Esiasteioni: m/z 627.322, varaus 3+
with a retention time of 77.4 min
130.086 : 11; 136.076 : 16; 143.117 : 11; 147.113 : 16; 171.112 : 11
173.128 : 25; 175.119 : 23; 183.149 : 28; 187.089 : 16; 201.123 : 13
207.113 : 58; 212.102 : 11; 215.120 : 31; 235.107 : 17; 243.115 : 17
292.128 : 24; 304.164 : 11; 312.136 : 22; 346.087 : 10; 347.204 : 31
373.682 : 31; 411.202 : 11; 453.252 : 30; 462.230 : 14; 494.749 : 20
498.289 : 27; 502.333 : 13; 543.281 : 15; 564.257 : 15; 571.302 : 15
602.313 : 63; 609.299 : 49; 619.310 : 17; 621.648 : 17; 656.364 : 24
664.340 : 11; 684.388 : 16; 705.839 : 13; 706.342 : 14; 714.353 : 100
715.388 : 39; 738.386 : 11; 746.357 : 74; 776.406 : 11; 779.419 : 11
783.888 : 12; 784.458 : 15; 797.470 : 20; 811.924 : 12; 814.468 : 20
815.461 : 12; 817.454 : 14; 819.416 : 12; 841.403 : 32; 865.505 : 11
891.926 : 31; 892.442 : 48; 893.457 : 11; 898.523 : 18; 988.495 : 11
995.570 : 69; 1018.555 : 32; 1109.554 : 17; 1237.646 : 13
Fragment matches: none made
Top candidate: unassigned

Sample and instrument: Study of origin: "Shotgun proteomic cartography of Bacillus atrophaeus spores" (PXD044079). Sample: Bacillus atrophaeus ATCC 9372. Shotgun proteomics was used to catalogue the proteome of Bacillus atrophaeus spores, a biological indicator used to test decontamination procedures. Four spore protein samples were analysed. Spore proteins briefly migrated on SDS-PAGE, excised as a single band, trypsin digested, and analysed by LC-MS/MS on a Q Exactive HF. Experimental condition: strain: ATCC 9372; material: spores; extract: SDS-PAGE single band, trypsin digest. The proteins were cleaved with trypsin. Data were collected on Q Exactive HF.